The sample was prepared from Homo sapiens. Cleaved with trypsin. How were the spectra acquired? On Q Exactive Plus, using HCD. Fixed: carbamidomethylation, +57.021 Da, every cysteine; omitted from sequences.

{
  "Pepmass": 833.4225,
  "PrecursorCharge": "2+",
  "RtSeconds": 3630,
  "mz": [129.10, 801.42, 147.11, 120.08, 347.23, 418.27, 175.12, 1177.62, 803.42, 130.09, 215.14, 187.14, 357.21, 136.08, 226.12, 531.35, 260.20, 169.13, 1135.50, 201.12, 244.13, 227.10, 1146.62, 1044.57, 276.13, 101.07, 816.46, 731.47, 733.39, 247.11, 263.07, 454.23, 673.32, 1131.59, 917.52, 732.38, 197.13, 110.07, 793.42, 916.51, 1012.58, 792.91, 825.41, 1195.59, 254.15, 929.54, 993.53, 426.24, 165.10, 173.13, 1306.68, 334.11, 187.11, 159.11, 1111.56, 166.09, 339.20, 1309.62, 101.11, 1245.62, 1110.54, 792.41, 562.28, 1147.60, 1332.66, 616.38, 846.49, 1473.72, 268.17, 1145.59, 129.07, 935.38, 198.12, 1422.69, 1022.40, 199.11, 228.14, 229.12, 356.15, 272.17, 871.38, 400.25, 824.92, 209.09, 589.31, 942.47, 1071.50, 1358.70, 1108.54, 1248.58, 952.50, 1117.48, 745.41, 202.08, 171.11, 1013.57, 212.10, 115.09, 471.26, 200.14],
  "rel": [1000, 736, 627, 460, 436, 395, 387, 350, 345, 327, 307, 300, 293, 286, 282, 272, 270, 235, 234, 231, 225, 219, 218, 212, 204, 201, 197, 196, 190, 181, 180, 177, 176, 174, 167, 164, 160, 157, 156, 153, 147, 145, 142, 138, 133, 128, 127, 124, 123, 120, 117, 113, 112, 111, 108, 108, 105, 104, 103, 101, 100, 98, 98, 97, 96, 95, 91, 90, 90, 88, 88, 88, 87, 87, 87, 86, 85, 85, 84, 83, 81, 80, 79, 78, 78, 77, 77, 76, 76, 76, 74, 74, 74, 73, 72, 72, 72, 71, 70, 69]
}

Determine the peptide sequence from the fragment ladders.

The 2+ precursor ion, m/z 833.4225, has neutral mass 1664.830 Da.

We read the y series from the C-terminus, starting from water plus a proton (19.018):
y1 147.11: +128.09 = K
y2 260.20: +113.09 = L/I
y3 347.23: +87.03 = S
y4 418.27: +71.04 = A
y5 531.35: +113.08 = L/I
y7 731.47: +200.12 = a gap (could be L/I + S, or T + V, in either order)
y8 846.49: +115.02 = D
y9 993.53: +147.04 = M(+15.99)
y11 1195.59: +202.06 = a gap (could be A + M, or D + S, in either order)
y12 1309.62: +114.03 = N
What remains between the final y ion and the whole peptide (MH+)? 356.22 = a stretch that the mass alone does not identify

Series: b; read from: N-terminus; start: a proton (1.007):
b2 244.13: +243.12 = a gap (could be D + K, or R + S, in either order)
b3 357.21: +113.08 = L/I
b4 471.26: +114.05 = N
b6 673.32: +202.06 = a gap (could be A + M, or D + S, in either order)
b8 935.38: +262.06 = a gap (could be D + M(+15.99), in either order)
b9 1022.40: +87.02 = S
b10 1135.50: +113.10 = L/I
b11 1248.58: +113.08 = L/I

Combined: (243.12 Da)LN(202.06 Da)M[+15.9949]DSLLASLK. These steps give only the mass of each gap. L stands for leucine or isoleucine, which have the same mass.

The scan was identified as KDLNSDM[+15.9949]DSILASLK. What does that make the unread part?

KD weighs 243.122, for the gap of 243.12.
SD weighs 202.059, for the gap of 202.06.
The peptide's calculated mass is 1664.829 Da.

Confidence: 99%
Annotation:
  101.11 a1
  129.10 y1-H2O
  130.09 y1-NH3
  147.11 y1
  226.12 b2-H2O
  227.10 b2-NH3
  244.13 b2
  260.20 y2
  339.20 b3-H2O
  347.23 y3
  357.21 b3
  400.25 y4-H2O
  418.27 y4
  454.23 b4-NH3
  471.26 b4
  531.35 y5
  673.32 b6
  731.47 y7
  801.42 p-CH4SO(2+)
  846.49 y8
  871.38 b8-CH4SO
  935.38 b8
  993.53 y9
  1022.40 b9
  1071.50 b10-CH4SO
  1117.48 b10-H2O
  1131.59 y11-CH4SO
  1135.50 b10
  1195.59 y11
  1248.58 b11
  1309.62 y12